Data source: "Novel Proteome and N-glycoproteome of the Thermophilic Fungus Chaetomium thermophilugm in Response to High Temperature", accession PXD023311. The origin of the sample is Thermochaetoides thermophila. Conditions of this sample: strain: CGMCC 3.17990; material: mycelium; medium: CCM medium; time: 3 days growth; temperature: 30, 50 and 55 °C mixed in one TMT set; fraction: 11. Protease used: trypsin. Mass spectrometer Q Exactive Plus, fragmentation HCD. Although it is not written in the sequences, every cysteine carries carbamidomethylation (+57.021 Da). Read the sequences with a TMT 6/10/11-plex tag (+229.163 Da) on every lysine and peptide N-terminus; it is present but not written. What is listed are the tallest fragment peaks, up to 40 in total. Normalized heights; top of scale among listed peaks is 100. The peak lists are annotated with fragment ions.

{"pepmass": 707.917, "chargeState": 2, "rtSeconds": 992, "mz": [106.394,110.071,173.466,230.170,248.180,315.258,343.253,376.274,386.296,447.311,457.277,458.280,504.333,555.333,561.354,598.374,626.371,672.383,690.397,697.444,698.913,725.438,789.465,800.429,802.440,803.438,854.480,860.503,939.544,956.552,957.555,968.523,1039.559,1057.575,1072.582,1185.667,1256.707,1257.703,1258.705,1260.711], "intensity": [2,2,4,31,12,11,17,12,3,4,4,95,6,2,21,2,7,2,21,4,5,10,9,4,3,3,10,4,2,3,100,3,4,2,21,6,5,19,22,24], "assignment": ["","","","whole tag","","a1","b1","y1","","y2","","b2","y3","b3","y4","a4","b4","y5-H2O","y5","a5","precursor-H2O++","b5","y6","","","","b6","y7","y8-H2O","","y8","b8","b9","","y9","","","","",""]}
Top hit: IDPAVEGGAK
ID confidence: 0.99
Alternatives: nothing close
PTMs: only the fixed ones
Theoretical neutral mass: 1413.8233 Da
Cleavages seen: 9 of 9
Protein match: Uncharacterized protein (CTHT_0038060, G0S898)
Position in protein: 371-380
Protein's organism: Chaetomium thermophilum